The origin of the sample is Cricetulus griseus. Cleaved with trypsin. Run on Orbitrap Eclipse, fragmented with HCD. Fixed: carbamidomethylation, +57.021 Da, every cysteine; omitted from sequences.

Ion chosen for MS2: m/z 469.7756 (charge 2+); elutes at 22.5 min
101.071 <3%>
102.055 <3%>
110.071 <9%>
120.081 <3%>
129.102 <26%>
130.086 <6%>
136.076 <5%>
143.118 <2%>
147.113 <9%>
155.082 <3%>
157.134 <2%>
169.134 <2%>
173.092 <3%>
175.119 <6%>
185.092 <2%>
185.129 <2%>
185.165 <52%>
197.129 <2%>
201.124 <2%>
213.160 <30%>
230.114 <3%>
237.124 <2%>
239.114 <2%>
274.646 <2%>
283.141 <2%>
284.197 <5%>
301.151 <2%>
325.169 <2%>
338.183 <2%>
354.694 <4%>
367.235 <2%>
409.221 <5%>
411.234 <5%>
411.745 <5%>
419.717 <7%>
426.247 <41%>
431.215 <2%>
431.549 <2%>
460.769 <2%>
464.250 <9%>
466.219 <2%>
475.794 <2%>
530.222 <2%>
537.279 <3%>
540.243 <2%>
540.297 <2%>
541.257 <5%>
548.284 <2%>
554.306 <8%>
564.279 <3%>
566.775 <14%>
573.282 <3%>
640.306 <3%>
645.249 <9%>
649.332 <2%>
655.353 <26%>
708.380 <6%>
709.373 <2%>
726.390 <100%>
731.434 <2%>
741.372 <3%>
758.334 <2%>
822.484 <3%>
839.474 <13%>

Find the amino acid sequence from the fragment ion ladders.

The 2+ precursor ion, m/z 469.7756, has neutral mass 937.537 Da.

Beginning at water plus a proton (19.018), read the y ions from the C-terminus:
y1 175.119: +156.101 = R
y 426.247: +251.128 = residues left unassigned
y 554.306: +128.059 = Q
y 655.353: +101.047 = T
y 726.390: +71.037 = A
y 839.474: +113.084 = L/I
MH+ exceeds the last y ion by 99.07, corresponding to V

Starting from a proton (1.007), the b series reads from the N-terminus:
b2 213.160: +212.153 = a mass that would fit L/I + V
b3 284.197: +71.037 = A

Combined: VLATQ[251.128 Da]R. These steps give only the mass of each gap. I and L are not distinguished.

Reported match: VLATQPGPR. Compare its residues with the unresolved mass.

251.128 = PGP (calculated 251.127)
Peptide mass: 937.535 Da (calculated).

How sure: 0.99
Matched peaks: 175.119 (y1) | 426.247 (y4) | 554.306 (y5) | 655.353 (y6) | 726.390 (y7) | 839.474 (y8) | 213.160 (b2) | 284.197 (b3) | 409.221 (y4-NH3) | 537.279 (y5-NH3) | 708.380 (y7-H2O) | 354.694 (y7-H2O++) | 411.234 (y8-H2O++) | 367.235 (b4-H2O) | 185.165 (a2) | 460.769 (prec-H2O++) | 155.082 (internal PG) | 157.134 (internal LA-CO) | 173.092 (internal AT) | 185.129 (internal LA) | 230.114 (internal TQ) | 283.141 (internal QPG) | 301.151 (internal ATQ) | 101.071 (Q immonium)